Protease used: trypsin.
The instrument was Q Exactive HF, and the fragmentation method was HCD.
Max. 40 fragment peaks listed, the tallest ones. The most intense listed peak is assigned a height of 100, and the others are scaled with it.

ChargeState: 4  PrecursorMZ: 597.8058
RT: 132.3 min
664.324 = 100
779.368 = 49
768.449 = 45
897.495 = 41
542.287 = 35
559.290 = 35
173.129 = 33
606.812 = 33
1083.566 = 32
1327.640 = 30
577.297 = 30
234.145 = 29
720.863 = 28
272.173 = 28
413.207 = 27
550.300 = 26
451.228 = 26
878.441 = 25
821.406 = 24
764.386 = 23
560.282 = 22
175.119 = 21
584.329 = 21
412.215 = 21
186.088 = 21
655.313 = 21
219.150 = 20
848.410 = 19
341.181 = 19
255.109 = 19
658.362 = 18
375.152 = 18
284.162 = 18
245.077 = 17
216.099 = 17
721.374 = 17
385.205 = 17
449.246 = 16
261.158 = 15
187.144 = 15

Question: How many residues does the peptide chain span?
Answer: 21 residues in total.

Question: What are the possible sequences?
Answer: QSTLFVANSIDEWEAIRGHSK 99%

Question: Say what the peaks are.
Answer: int(AN) at 186.088, b2 at 216.099, y2 at 234.145, int(DE) at 245.077, int(LF) at 261.158, b4-H2O at 412.215, b4-NH3 at 413.207, y8^2 at 449.246, y9^2 at 542.287, b5-H2O at 559.290, b5 at 577.297, y5 at 584.329, y10^2 at 606.812, y11-H2O^2 at 655.313, b6-H2O at 658.362, y11^2 at 664.324, y12^2 at 720.863, y13^2 at 764.386, y7 at 768.449, y14^2 at 821.406, y15-NH3^2 at 848.410, y8 at 897.495, y9 at 1083.566, y11 at 1327.640
Probable second peptide in the scan: AM[Oxidation]SIM[Oxidation]NSFVNDVFER (3+), giving y1 at 175.119, y3 at 451.228, y4 at 550.300, y6 at 779.368, y7 at 878.441